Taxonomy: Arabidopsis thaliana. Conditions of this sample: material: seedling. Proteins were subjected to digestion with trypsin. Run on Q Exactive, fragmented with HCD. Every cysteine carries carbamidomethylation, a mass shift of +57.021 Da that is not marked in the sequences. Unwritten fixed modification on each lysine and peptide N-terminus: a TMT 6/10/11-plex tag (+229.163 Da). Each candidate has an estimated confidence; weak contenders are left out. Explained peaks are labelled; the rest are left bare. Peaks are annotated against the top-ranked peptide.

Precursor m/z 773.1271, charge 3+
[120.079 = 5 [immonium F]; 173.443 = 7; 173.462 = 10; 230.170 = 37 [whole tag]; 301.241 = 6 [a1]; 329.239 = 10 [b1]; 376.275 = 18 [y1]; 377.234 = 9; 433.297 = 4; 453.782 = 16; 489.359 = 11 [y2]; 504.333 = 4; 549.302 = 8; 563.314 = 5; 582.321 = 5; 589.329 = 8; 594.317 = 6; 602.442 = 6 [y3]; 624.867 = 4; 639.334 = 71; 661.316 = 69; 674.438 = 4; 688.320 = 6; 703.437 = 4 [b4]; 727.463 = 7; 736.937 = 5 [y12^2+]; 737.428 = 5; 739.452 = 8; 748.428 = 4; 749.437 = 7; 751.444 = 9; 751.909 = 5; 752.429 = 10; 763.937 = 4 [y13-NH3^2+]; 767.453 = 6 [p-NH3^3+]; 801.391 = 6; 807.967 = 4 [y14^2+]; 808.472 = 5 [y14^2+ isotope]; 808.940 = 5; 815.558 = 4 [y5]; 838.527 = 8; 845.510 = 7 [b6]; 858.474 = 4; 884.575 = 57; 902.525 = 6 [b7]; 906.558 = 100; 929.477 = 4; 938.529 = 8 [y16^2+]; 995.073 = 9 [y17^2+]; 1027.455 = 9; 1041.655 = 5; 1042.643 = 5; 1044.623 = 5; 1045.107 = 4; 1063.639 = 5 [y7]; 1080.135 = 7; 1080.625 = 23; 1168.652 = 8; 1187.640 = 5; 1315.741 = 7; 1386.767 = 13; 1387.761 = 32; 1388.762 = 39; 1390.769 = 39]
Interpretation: VINFAAGPAALPENVLLK with a sodium ion in place of a proton (+21.982 Da) (unlocalised) (40%)
Measured neutral mass: 2316.359 Da